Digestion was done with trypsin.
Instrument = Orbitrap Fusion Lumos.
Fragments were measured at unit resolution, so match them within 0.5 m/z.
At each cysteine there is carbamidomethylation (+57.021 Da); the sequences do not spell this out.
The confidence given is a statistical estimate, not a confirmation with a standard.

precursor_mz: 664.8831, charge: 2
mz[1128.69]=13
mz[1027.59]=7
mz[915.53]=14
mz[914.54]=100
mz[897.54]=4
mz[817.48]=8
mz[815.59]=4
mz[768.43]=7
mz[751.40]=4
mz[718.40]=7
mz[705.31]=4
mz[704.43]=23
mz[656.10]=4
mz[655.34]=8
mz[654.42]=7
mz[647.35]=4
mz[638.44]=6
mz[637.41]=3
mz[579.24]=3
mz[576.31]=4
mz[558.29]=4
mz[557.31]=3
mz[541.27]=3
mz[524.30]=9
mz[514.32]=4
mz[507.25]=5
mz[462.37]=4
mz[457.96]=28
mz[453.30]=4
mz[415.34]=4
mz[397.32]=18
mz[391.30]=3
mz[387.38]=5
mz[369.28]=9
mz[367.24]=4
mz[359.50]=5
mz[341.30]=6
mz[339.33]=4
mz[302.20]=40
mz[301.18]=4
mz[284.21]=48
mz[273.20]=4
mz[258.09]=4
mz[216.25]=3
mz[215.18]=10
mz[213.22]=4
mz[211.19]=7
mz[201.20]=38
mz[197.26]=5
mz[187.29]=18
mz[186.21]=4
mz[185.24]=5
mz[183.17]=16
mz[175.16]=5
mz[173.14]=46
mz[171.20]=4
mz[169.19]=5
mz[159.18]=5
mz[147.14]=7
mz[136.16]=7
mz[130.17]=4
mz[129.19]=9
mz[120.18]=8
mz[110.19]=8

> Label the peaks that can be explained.
y1-H2O 129.19; y1 147.14; a2 173.14; b2-H2O 183.17; b2 201.20; b3-H2O 284.21; b3 302.20; a4 387.38; y3 391.30; b4-H2O 397.32; b4 415.34; y9++ 457.96; y4 462.37; y10++ 514.32; y5-H2O 558.29; y5 576.31; y6 647.35; a7 654.42; y7 704.43; y7 isotope 705.31; y8 817.48; y9-NH3 897.54; y9 914.54; y9 isotope 915.53; y10 1027.59; y11 1128.69

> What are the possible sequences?
- TVTLPIGANAMLK | 99%

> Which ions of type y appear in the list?
y1, y3, y4, y5, y6, y7, y8, y9, y10 and y11.

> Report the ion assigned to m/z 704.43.
The peak at m/z 704.43 belongs to y7, i.e. the last 7 residues (GANAMLK), charge 1+.

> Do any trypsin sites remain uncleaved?
There are none.